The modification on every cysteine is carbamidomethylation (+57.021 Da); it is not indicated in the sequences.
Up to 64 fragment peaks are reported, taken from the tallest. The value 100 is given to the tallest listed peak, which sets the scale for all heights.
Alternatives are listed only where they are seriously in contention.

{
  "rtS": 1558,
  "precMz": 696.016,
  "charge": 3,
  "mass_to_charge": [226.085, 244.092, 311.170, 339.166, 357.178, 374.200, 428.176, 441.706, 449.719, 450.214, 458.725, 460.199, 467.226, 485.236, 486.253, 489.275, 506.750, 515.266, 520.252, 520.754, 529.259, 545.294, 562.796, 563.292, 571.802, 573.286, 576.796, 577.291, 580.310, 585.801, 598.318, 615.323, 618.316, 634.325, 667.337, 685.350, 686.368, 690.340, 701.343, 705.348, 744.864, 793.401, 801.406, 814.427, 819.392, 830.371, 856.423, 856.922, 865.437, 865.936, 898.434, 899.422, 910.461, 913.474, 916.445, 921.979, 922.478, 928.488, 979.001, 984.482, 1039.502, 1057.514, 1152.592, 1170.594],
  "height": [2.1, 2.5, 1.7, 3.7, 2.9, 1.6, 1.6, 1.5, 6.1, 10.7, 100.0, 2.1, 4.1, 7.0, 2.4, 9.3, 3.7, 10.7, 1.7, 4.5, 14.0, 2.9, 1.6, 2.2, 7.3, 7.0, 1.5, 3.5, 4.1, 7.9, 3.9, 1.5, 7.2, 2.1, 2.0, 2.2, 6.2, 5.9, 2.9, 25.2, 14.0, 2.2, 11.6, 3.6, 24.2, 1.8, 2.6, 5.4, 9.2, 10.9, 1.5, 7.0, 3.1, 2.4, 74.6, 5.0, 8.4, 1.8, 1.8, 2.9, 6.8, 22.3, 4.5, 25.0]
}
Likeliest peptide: ENLQLSKDEIPNSESLNR
Posterior probability: 50%
Other contenders: ENLQLSKDEIPNSESINR (50%)
Measured neutral mass: 2085.026 Da
Fragment assignments for the leading candidate:
m/z 489.275: y4
m/z 618.316: y5
m/z 705.348: y6
m/z 819.392: y7
m/z 916.445: y8
m/z 458.725: y8^2
m/z 515.266: y9^2
m/z 701.343: y12^2
m/z 744.864: y13^2
m/z 801.406: y14^2
m/z 865.437: y15^2
m/z 921.979: y16^2
m/z 979.001: y17^2
m/z 244.092: b2
m/z 357.178: b3
m/z 485.236: b4
m/z 598.318: b5
m/z 685.350: b6
m/z 1057.514: b9
m/z 529.259: b9^2
m/z 1170.594: b10
m/z 585.801: b10^2
m/z 634.325: b11^2
m/z 898.434: y8-18
m/z 899.422: y8-17
m/z 449.719: y8-18^2
m/z 450.214: y8-17^2
m/z 506.750: y9-17^2
m/z 856.423: y15-18^2
m/z 856.922: y15-17^2
m/z 913.474: y16-17^2
m/z 226.085: b2-18
m/z 339.166: b3-18
m/z 467.226: b4-18
m/z 580.310: b5-18
m/z 667.337: b6-18
m/z 910.461: b8-18
m/z 1039.502: b9-18
m/z 520.252: b9-18^2
m/z 520.754: b9-17^2
m/z 1152.592: b10-18
m/z 576.796: b10-18^2
m/z 577.291: b10-17^2
m/z 690.340: parent-17^3
m/z 428.176: internal PNSE
m/z 460.199: internal SKDE
m/z 486.253: internal KDEI
m/z 865.936: y15^2 M+1
m/z 922.478: y16^2 M+1

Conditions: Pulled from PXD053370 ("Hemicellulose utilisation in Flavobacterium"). Derived from Flavobacterium sp. F52. Conditions of this sample: strain: DSM2064 (UW101); material: whole cells; medium: minimal A medium with glucose. Protein digestion was performed with trypsin. What were the spectra measured on? Orbitrap Fusion.